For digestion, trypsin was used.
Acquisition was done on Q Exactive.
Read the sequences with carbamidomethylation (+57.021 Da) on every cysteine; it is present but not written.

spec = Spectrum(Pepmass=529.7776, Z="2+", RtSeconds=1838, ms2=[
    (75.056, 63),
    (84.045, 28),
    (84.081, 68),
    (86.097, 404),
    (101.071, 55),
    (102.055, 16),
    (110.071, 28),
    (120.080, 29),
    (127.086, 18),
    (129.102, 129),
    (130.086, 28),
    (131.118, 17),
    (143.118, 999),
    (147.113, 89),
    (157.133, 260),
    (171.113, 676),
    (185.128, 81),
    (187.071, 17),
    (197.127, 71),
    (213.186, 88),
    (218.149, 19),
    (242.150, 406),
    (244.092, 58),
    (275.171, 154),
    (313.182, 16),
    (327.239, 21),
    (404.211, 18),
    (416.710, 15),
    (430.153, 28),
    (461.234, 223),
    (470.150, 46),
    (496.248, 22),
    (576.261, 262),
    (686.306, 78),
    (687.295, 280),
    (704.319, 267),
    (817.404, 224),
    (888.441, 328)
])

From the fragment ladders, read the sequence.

Neutral precursor mass: 1057.541 Da, from m/z 529.7776 at charge 2+.

From a start of water plus a proton (19.018), the y ions read from the C-terminal end:
y1 147.113: +128.095 = K
y2 218.149: +71.036 = A
y3 275.171: +57.022 = G
y4 404.211: +129.040 = E
y5 461.234: +57.023 = G
y6 576.261: +115.027 = D
y7 704.319: +128.058 = Q
y8 817.404: +113.085 = L/I
y9 888.441: +71.037 = A
Taking the last y ion from MH+ leaves 170.11 = maybe A + V, or G + L/I; order not shown

Stepping through the b ions from the N-terminus, beginning from a proton (1.007):
b2 171.113: +170.106 = maybe A + V, or G + L/I; order not shown
b3 242.150: +71.037 = A

These steps get as far as <170.106>ALQDGEGAK, leaving the gaps open. L stands for leucine or isoleucine, which have the same mass.

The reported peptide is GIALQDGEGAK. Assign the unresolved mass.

- GI: calculated 170.106, observed 170.106
The peptide's calculated mass is 1057.540 Da.

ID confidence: 99%
Ion assignments:
- 84.045: imm E-H2O
- 84.081: imm K-NH3
- 86.097: imm L/I
- 101.071: imm Q
- 102.055: imm E
- 129.102: y1-H2O
- 130.086: y1-NH3
- 143.118: a2
- 147.113: y1
- 157.133: int IA-CO
- 171.113: b2
- 185.128: int IA
- 187.071: int GE
- 218.149: y2
- 242.150: b3
- 244.092: int QD
- 275.171: y3
- 404.211: y4
- 430.153: int QDGE
- 461.234: y5
- 576.261: y6
- 686.306: y7-H2O
- 687.295: y7-NH3
- 704.319: y7
- 817.404: y8
- 888.441: y9